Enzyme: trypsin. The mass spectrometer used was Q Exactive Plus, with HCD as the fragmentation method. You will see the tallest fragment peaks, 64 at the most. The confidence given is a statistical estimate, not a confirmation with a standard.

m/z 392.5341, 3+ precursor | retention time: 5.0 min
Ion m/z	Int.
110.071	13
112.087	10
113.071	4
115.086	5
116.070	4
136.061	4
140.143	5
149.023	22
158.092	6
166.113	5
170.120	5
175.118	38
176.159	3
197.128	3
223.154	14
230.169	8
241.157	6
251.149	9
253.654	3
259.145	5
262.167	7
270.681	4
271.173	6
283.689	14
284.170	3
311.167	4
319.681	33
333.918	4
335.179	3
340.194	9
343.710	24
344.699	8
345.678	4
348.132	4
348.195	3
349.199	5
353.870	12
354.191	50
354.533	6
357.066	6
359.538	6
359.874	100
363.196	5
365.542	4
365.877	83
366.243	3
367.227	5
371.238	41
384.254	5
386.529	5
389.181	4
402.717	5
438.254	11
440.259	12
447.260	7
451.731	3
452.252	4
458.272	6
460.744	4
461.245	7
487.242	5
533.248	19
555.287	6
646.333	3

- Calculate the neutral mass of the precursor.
  It is 1174.580 Da, since (m/z − 1.00728) × 3 gives that value.

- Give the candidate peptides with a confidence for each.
  [TMT6plex]-HRDS[Phospho]PVR
Match probability: 0.99
Runners-up: none found

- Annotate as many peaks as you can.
  - 175.118: y1+
- 371.238: y3+
- 367.227: b1+
- 262.167: b2++
- 319.681: b3++
- 158.092: y1-NH3+
- 440.259: y4-H3PO4+
- 555.287: y5-H3PO4+
- 253.654: b2-NH3++
- 311.167: b3-NH3++
- 354.191: b4-H3PO4++
- 402.717: b5-H3PO4++
- 452.252: b6-H3PO4++
- 359.874: p-H3PO4+++
- 386.529: p-H2O+++
- 197.128: int(PV)
- 110.071: immonium H
- 112.087: immonium R-NH3
- 230.169: whole tag

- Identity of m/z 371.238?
  m/z 371.238 is identified as y3+, representing the last 3 residues (PVR), charge 1+.

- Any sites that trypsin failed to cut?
  1 found, after R2.

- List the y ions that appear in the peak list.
  y1 and y3.

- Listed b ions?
  b1, b2 and b3.